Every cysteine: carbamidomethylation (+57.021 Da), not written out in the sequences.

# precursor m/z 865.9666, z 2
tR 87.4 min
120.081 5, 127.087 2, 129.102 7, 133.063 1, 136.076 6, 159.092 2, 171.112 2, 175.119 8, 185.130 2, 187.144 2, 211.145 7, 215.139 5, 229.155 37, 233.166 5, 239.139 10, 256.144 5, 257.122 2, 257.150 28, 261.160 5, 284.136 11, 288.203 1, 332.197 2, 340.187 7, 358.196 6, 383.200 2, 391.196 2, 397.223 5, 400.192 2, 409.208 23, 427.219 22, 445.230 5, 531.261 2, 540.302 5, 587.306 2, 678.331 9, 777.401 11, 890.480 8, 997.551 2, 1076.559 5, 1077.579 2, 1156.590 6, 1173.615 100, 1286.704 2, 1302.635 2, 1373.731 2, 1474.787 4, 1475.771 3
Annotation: {"120.081": "imm(F)", "159.092": "imm(W)", "175.119": "y1", "187.144": "int(IT-CO)", "211.145": "int(IP)", "215.139": "int(IT)", "229.155": "a2", "239.139": "b2-H2O", "257.150": "b2", "340.187": "b3-H2O", "358.196": "b3", "397.223": "int(IPW)", "400.192": "y3-NH3", "427.219": "b4-H2O", "445.230": "b4", "531.261": "y4", "540.302": "b5-H2O", "587.306": "y9++", "678.331": "y5", "777.401": "y6", "890.480": "y7", "1076.559": "y8", "1156.590": "y9-NH3", "1173.615": "y9", "1286.704": "y10", "1373.731": "y11", "1474.787": "y12"}
Proposed peptides:
#1 [Acetyl]-TITSIPWIVFNNQR, probable
Modified residues: acetylation on the N-terminus; Monoisotopic mass: 1729.9152 Da; Mass error: +2.0 ppm; Explained intensity: 78%; Backbone bonds with an ion: 10 of 13; Source protein: Uncharacterized protein (DPMN_037633, A0A9D4MFQ2); Position in protein: 78-91; Taxon: Dreissena polymorpha; Neutral mass: 1729.919 Da

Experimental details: The sample originates from Dreissena polymorpha. The enzyme used for digestion was trypsin. Instrument for these spectra: Q Exactive HF.